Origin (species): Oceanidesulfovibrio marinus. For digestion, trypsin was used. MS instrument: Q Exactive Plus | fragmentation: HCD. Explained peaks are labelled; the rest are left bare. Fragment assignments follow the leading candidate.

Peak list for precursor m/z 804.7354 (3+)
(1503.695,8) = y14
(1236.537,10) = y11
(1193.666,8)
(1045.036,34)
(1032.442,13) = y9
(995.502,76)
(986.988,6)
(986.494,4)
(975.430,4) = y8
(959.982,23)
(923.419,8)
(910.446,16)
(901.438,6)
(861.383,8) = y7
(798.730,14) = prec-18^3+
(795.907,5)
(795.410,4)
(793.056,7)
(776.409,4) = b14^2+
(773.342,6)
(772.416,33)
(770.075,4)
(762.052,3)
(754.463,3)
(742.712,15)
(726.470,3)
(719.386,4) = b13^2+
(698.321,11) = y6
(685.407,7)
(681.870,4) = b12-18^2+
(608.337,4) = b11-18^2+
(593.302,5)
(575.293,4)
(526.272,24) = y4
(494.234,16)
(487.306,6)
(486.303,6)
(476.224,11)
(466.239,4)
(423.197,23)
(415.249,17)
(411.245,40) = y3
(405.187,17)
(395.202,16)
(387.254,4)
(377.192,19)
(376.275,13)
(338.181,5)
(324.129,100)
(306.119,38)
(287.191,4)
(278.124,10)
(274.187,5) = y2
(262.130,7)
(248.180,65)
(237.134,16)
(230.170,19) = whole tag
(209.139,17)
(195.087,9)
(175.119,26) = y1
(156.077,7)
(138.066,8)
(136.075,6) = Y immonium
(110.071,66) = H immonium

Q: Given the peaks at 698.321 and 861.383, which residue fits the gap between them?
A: The spacing of 163.062 matches tyrosine (Y), whose residue mass is 163.063.

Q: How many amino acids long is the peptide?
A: Residue count: 21.

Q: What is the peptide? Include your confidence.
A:
- (+229.16)-EGHVAVSPGLGFGNYGDDHVR | very high

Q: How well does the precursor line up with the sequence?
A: The calculated m/z is 804.7346, so the error is +0.9 ppm.

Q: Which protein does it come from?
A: Aminotransferase (DQK91_00465, A0A6P1ZKY0), residues 349 to 369.

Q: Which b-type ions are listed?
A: b13 and b14.

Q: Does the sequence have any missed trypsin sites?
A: There are none.